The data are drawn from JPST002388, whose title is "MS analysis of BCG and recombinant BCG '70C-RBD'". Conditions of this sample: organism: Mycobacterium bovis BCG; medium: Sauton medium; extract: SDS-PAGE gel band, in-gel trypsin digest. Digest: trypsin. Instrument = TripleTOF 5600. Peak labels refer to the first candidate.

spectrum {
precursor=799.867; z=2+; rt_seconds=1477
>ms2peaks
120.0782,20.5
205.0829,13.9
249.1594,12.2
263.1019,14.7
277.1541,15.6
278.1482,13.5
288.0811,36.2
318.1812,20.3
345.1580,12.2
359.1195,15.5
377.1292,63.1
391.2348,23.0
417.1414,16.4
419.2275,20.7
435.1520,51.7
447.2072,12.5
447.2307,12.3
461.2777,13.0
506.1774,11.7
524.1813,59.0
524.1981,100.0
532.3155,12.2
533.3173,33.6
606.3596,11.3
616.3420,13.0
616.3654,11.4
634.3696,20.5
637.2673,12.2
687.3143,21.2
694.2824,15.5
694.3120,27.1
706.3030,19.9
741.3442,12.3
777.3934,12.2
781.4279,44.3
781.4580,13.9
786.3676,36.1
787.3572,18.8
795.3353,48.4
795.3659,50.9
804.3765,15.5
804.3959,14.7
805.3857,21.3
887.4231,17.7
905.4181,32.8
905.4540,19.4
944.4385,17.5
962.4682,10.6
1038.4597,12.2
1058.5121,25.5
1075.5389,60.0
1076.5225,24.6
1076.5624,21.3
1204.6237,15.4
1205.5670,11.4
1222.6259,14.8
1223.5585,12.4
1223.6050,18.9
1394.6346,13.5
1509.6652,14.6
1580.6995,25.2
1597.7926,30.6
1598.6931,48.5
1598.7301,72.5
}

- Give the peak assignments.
  205.0829 (y2 +DA), 377.1292 (y4 +DG), 524.1981 (y5 +F), 637.2673 (y6 +L), 694.3120 (y7 +G), 795.3659 (y8 +T), 1038.4597 (y11 +GSV), 318.1812 (b3 +AVF), 447.2307 (b4 +E), 804.3959 (b8), 905.4540 (b9 +T), 962.4682 (b10 +G), 1075.5389 (b11 +L), 1222.6259 (b12 +F), 1394.6346 (b14 +DG), 1509.6652 (b15 +D), 359.1195 (y4-H2O), 506.1774 (y5-H2O), 687.3143 (b7-H2O), 786.3676 (b8-H2O), 787.3572 (b8-NH3), 887.4231 (b9-H2O), 944.4385 (b10-H2O), 1058.5121 (b11-NH3), 1204.6237 (b12-H2O), 1205.5670 (b12-NH3), 419.2275 (a4), 1598.7301 (precursor), 263.1019 (internal-FD), 288.0811 (internal-DGD), 435.1520 (internal-FDGD), 120.0782 (immonium F)

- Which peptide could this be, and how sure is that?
  AVFENGSVTGLFDGDA
Confidence: 99%